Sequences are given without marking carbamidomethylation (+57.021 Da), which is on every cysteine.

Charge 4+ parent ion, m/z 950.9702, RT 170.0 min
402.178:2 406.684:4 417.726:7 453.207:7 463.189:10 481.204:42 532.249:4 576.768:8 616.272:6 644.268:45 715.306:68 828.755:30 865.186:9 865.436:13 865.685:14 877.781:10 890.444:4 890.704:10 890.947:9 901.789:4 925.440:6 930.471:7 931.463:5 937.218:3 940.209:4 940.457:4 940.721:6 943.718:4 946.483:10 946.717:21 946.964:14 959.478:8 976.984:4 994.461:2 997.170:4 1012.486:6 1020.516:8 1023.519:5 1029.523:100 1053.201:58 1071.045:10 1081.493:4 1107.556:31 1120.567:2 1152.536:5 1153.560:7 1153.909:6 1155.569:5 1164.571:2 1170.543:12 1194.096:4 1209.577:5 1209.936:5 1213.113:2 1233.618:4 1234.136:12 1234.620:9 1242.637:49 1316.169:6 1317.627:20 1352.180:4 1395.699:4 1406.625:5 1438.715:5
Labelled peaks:
mz,ion
1029.523,y28+++
715.306,b6
1053.201,y29+++
1242.637,y22++
644.268,b5
481.204,b4
1107.556,y30+++
828.755,y22+++
946.717,prec-NH3++++
1317.627,b12
865.685,y31++++ M+2
946.964,prec-NH3++++ M+1
865.436,y31++++ M+1
1170.543,b11
1071.045,y19++
463.189,b4-H2O
877.781,y23+++
865.186,y31++++
576.768,b11-H2O++
959.478,y26+++
1020.516,y18++
453.207,a4
930.471,y25+++
417.726,y7++
925.440,b8
616.272,a5
1316.169,y23++
1012.486,b9
1152.536,b11-H2O
1438.715,y26++
1209.577,b33+++
1081.493,b10-H2O
1233.618,y22-H2O++
997.170,y27+++
890.444,y32++++
1194.096,y21++
406.684,b7++
976.984,y17++
1120.567,y20++
994.461,b9-H2O
402.178,internal-THY
Candidate peptides:
  [+42.0106]-AETHYAPLSSAFPFVTSYQTGSSRLPEVSRSTER, probability 90%
Modified residues: acetylation on the N-terminus; Formula: C167H254N46O56; Theoretical neutral mass: 3799.8442 Da; Mass error: +2.0 ppm; Matched intensity: 84%; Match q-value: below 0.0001; Observed mass: 3799.852 Da; Residues whose order the peaks leave open: A1-E2, S10-A11, Y18-E27, V28-E33

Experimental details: The sample was sourced from Mus musculus. Conditions of this sample: material: primary hepatocytes; genotype: liver-specific Cluh knockout. Enzymatic digestion was performed using trypsin. Setup: Q Exactive, HCD.